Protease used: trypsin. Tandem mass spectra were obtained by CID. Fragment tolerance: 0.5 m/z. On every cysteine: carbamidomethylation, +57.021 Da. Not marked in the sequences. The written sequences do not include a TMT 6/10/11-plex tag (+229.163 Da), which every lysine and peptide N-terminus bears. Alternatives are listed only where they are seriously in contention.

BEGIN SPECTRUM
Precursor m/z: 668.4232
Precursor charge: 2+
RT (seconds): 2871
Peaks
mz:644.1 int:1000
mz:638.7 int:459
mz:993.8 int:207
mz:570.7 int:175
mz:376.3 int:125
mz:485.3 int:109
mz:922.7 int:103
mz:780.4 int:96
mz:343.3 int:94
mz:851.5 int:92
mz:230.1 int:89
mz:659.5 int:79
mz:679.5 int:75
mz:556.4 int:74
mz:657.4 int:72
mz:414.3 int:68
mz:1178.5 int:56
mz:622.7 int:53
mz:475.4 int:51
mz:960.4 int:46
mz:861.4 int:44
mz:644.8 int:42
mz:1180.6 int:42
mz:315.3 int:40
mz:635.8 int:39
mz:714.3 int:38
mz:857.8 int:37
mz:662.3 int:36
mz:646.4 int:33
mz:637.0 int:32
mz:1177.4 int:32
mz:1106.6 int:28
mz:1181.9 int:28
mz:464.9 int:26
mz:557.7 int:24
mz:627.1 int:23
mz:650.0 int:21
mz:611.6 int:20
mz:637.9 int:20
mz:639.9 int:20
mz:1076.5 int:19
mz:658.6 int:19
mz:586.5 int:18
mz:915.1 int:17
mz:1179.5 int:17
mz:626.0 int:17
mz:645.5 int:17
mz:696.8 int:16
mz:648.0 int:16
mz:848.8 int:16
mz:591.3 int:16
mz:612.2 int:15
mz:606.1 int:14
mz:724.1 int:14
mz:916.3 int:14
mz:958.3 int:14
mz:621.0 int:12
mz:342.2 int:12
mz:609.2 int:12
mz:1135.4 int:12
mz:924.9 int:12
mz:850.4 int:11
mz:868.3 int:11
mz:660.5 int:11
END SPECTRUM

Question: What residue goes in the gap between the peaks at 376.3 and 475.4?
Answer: gap=99.1; residue=valine (V); residue mass=99.1

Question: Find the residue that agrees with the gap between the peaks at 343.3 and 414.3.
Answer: The gap amounts to 71.0; the matching residue is alanine (A) at residue mass 71.0.

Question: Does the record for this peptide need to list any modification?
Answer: No.

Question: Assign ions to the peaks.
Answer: 315.3 a1, 343.3 b1, 376.3 y1, 414.3 b2, 475.4 y2, 485.3 b3, 556.4 b4, 657.4 b5, 659.5 parent-18^2, 679.5 y4, 714.3 b6, 780.4 y5, 851.5 y6, 861.4 b7, 922.7 y7, 960.4 b8, 993.8 y8

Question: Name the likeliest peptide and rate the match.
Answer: IAAATGFVK
Confidence in the match: almost certain
Other contenders: none

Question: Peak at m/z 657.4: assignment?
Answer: The peak at m/z 657.4 is assigned to b5, which represents the first 5 residues (IAAAT), charge 1+.

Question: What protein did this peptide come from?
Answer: Alpha-synuclein (SNCA, P37840, Homo sapiens), residues 88 to 96 (shared; other genes: 1).